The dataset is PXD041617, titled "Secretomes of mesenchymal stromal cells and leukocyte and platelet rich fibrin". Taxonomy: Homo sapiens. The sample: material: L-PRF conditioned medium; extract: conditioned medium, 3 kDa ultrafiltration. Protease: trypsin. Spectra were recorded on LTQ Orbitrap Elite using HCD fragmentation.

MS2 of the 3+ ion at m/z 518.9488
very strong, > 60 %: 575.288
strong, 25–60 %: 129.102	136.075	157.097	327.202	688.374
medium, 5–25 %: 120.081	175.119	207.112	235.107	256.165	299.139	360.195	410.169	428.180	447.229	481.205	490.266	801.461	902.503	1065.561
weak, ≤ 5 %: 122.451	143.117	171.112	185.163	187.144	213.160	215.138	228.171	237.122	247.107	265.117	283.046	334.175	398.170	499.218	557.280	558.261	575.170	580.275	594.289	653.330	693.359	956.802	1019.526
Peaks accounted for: y1 +R (175.119); y3 +GQ (360.195); y4 +S (447.229); y6 +GA (575.288); y7 +I (688.374); y8 +L (801.461); y9 +T (902.503); y10 +Y (1065.561); b1 +[+43.0058]-L (157.097); b2 +V (256.165); b3 +A (327.202); b4 +Y (490.266); b5 +Y (653.330); y6-18 (557.280); y6-17 (558.261); a1 (129.102); a2 (228.171); internal-VA-28 (143.117); internal-VA (171.112); internal-TL-28 (187.144); internal-AY-28 (207.112); internal-TL (215.138); internal-AY (235.107); internal-YT-28 (237.122); internal-YT-18 (247.107); internal-YT (265.117); internal-VAY (334.175); internal-AYY (398.170); internal-YYT-18 (410.169); internal-YYT (428.180); internal-AYYT (499.218); imm Y (136.075)
Match: [+43.0058]-LVAYYTLIGASGQR
Chance of being right: 85%
Modified residues: carbamylation on the N-terminus
Formula: C70H111N19O21
Calculated monoisotopic mass: 1553.8202 Da
Error: +2.8 ppm
Intensity explained: 89%
Backbone bonds with an ion: 11 of 13
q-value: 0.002
Protein: Complement C3 (C3, P01024)
Location: 531-544
Species: Homo sapiens
Precursor neutral mass: 1553.825 Da
Order not shown by the fragments: G9-A10, G12-Q13